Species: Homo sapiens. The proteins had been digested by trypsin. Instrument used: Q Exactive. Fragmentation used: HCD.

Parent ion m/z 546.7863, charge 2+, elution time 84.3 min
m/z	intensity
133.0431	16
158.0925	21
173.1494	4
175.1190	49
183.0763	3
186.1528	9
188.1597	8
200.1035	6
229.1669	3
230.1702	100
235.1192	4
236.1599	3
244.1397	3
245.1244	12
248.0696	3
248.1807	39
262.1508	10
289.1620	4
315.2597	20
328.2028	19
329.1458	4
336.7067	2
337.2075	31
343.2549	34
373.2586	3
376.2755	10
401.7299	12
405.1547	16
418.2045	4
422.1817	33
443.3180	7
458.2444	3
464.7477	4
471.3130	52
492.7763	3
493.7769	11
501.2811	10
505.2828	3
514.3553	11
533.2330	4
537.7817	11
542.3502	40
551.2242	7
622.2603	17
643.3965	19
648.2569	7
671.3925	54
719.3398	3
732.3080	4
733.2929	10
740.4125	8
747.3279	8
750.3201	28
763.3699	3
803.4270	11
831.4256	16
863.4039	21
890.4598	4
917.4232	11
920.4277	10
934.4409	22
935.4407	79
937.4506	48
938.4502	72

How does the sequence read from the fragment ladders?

Precursor m/z 546.7863, charge 2+, neutral mass 1091.558 Da.

Series: y; read from: C-terminus; start: water plus a proton (19.018):
y1 175.1190: +156.1012 = R
y2 262.1508: +87.0318 = S
y3 422.1817: +160.0309 = C(+57.02)
y4 551.2242: +129.0425 = E
y5 622.2603: +71.0361 = A
y6 750.3201: +128.0598 = Q
Gap between the last y ion and the whole peptide (MH+): 342.25 = L/I with the terminal +229.16

From a start of one proton (1.007), the b ions read from the N-terminal end:
b1 343.2549: +342.2476 = L/I with the terminal +229.16
b2 471.3130: +128.0581 = Q
b3 542.3502: +71.0372 = A
b4 671.3925: +129.0423 = E
b5 831.4256: +160.0331 = C(+57.02)
Subtracting water and the last b ion from MH+: 243.13 = perhaps R + S (order unknown)

Result: [TMT6plex]-LQAEC[Carbamidomethyl]SR, 1091.560 Da (calculated). The steps do not tell L from I, so the letters chosen there are not shown by the ladders.

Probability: 99%
Matched peaks: 175.1190 y1 | 262.1508 y2 | 422.1817 y3 | 551.2242 y4 | 622.2603 y5 | 750.3201 y6 | 343.2549 b1 | 471.3130 b2 | 542.3502 b3 | 671.3925 b4 | 831.4256 b5 | 158.0925 y1-NH3 | 244.1397 y2-H2O | 245.1244 y2-NH3 | 405.1547 y3-NH3 | 732.3080 y6-H2O | 733.2929 y6-NH3 | 315.2597 a1 | 443.3180 a2 | 514.3553 a3 | 643.3965 a4 | 803.4270 a5 | 537.7817 precursor-H2O^2 | 200.1035 int. QA | 248.0696 int. C[Carbamidomethyl]S | 329.1458 int. QAE | 133.0431 Imm-C(cam) | 230.1702 cleaved tag